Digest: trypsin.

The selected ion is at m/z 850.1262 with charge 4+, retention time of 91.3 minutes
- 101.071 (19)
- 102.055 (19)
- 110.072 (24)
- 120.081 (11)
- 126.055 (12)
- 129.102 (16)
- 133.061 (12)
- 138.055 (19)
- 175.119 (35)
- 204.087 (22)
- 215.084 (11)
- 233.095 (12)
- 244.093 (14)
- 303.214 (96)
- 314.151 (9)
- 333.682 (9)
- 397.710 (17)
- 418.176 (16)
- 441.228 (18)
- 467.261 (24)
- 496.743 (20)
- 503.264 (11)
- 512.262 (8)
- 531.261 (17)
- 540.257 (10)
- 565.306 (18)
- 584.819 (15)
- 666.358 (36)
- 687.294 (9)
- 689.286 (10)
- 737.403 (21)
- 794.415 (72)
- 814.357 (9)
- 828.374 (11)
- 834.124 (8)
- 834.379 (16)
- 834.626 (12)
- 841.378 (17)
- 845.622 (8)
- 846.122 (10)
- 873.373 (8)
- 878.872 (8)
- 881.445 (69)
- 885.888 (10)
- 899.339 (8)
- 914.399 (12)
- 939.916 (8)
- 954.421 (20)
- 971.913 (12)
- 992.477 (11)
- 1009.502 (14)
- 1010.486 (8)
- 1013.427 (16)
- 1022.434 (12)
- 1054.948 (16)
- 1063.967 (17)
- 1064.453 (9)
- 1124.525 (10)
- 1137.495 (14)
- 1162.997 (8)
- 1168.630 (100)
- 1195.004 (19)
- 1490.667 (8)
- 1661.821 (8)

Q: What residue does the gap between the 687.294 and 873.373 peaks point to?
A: The peaks are 186.079 apart, matching tryptophan (W) with residue mass 186.079.

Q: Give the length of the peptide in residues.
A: The peptide has 29 residues.

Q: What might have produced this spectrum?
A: MTVAHM[+15.9949]WFDNQIHEADTTEDQSGATFDKR [99%]

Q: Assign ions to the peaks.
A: 303.214 (y2+) | 794.415 (y7+) | 881.445 (y8+) | 666.358 (y5+) | 175.119 (y1+) | 110.072 (immonium H) | 737.403 (y6+) | 496.743 (y9-NH3++) | 954.421 (y17++) | 102.055 (immonium E) | 1195.004 (b20++) | 101.071 (immonium Q) | 565.306 (y4+) | 441.228 (y8++) | 397.710 (y7++) | 1063.967 (b18-H2O++) | 1013.427 (b17-H2O++) | 834.379 (p-CH4SO++++ iso1) | 1009.502 (y9+) | 244.093 (internal DQ) | 1137.495 (b19++) | 971.913 (b16++) | 1022.434 (b17++) | 834.626 (p-CH4SO++++ iso2) | 914.399 (b15++) | 233.095 (b2+) | 215.084 (b2-H2O+) | 992.477 (y9-NH3+) | 120.081 (immonium F) | 1124.525 (y10+) | 689.286 (b11++) | 885.888 (y16++) | 540.257 (b5+) | 687.294 (b6+) | 1064.453 (b18-NH3++) | 814.357 (b13++) | 333.682 (y5++) | 314.151 (b3-H2O+) | 878.872 (b14++) | 1490.667 (b12+) | 512.262 (a5+) | 873.373 (b7+) | 834.124 (p-CH4SO++++) | 845.622 (p-H2O++++)

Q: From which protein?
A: Sodium/potassium-transporting ATPase subunit alpha-2 (Atp1a2, Q6PIE5), residues 384 to 412.